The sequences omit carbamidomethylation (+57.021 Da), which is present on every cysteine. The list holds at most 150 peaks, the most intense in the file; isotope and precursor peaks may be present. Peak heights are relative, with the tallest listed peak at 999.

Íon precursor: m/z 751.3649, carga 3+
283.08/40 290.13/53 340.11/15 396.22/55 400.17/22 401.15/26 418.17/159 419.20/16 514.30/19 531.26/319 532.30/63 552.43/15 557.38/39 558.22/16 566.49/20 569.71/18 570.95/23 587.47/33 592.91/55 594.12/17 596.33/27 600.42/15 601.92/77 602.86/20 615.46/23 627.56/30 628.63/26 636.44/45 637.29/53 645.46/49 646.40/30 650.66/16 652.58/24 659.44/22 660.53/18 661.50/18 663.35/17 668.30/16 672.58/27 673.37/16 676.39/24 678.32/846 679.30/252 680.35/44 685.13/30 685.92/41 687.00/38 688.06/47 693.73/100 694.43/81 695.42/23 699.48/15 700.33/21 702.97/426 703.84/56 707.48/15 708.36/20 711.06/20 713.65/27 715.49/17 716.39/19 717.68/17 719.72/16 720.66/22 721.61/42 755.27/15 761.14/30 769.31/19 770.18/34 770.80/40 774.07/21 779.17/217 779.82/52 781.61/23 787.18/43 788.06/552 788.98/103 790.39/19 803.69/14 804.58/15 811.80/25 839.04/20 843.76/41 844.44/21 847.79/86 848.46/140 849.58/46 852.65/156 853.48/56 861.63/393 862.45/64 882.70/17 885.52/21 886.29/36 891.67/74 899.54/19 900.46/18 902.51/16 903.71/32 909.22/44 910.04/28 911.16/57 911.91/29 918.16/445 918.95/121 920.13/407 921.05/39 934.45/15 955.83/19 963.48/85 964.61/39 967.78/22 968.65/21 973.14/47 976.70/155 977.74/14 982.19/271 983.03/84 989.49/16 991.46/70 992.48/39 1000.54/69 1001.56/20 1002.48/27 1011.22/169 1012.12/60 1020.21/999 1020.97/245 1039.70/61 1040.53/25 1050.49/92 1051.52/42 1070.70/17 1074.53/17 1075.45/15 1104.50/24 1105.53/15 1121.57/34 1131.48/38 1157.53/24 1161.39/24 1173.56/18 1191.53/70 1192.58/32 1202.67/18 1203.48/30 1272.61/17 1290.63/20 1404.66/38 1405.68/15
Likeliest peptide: NVSIGGYHATMASDVAFIQDR
Posterior probability: 99%
Other possibilities: none found
Modifications: none
Molecular formula: C97H150N28O32S
Calculated monoisotopic mass: 2251.0692 Da
Precursor error: +1.6 ppm
Bond coverage: 12 of 20
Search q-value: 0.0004
Precursor neutral mass: 2251.073 Da
Residues whose order the peaks leave open: N1-V2, G5-T10, V15-A16, D20-R21
Marked peaks: 283.08 [b3-H2O], 290.13 [y2], 396.22 [b4-H2O], 400.17 [y3-H2O], 401.15 [y3-NH3], 418.17 [y3], 419.20 [y3+i], 531.26 [y4], 532.30 [y4+i], 678.32 [y5], 679.30 [y5+i], 693.73 [b14-H2O(2+)], 702.97 [b14(2+)], 779.17 [b16-H2O(2+) or b16-NH3(2+)], 788.06 [b16(2+)], 848.46 [y7], 849.58 [y7+i], 852.65 [b17-H2O(2+)], 861.63 [b17(2+)], 918.16 [b18(2+)], 920.13 [y17(2+)], 963.48 [y8], 964.61 [y8+i], 976.70 [y18(2+)], 982.19 [b19(2+)], 1000.54 [b10], 1001.56 [b10+i], 1011.22 [y19-H2O(2+)], 1020.21 [y19(2+)], 1050.49 [y9], 1051.52 [y9+i], 1121.57 [y10], 1131.48 [b11], 1404.66 [b14], 1405.68 [b14+i]

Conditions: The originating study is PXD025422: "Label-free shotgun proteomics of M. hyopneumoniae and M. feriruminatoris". Organisms in this study: Mesomycoplasma hyopneumoniae 232 and Mycoplasma feriruminatoris. The sample: strain: 232; material: cells; medium: Hayflick medium without glucose with 0.5% sodium pyruvate; time: 48 h growth. The protein sample was treated with trypsin for digestion. MS instrument: LTQ Orbitrap Velos | fragmentation: CID. Low-resolution MS/MS; allow 0.5 m/z on fragment masses.